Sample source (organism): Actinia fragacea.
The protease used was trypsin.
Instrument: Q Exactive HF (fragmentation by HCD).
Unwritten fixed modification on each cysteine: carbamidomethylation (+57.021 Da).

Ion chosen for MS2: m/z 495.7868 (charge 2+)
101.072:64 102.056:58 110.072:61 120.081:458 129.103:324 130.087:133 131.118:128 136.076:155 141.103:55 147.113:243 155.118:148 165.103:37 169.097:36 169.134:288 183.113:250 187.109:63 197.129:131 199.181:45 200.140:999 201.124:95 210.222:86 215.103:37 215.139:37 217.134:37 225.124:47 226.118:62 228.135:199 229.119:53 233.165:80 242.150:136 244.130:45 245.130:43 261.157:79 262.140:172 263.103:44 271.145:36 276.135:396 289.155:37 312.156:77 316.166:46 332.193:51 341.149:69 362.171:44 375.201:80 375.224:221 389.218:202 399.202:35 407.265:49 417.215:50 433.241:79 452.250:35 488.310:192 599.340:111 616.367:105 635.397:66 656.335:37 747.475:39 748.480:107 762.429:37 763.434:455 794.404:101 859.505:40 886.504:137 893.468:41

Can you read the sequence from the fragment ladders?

At charge 2+, a precursor m/z of 495.7868 gives a neutral mass of 989.559 Da.

y ions read from the C-terminal end; the starting point is water plus a proton (19.018):
y1 147.113: +128.095 = K
y2 262.140: +115.027 = D
y3 375.224: +113.084 = L/I
y4 488.310: +113.086 = L/I
y5 616.367: +128.057 = Q
y6 763.434: +147.067 = F
Delta mass, final y ion to intact peptide (MH+): 227.13 = a gap consistent with A + R, or L/I + N, or Q + V

From the N-terminus, the b series, with one proton (1.007) as its origin:
b2 228.135: +227.128 = a gap consistent with A + R, or L/I + N, or Q + V
b3 375.201: +147.066 = F

So far the sequence reads <gap 227.128>FQLLDK, with masses in place of the unread parts. Leu and Ile weigh the same, so both are written L.

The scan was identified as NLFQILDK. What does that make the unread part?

The gap of 227.128 is NL, calculated 227.127.
Its calculated mass is 989.555 Da, and the precursor gives 989.559.

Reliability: high
Fragment annotation: 101.07 is imm Q | 120.08 is imm F | 129.10 is y1-H2O | 130.09 is y1-NH3 | 147.11 is y1 | 200.14 is a2 | 201.12 is internal LD-CO | 228.14 is b2 | 229.12 is internal LD | 242.15 is internal QI | 244.13 is y2-H2O | 262.14 is y2 | 276.14 is internal FQ | 375.20 is b3 | 375.22 is y3 | 389.22 is internal LFQ | 488.31 is y4 | 599.34 is y5-NH3 | 616.37 is y5 | 763.43 is y6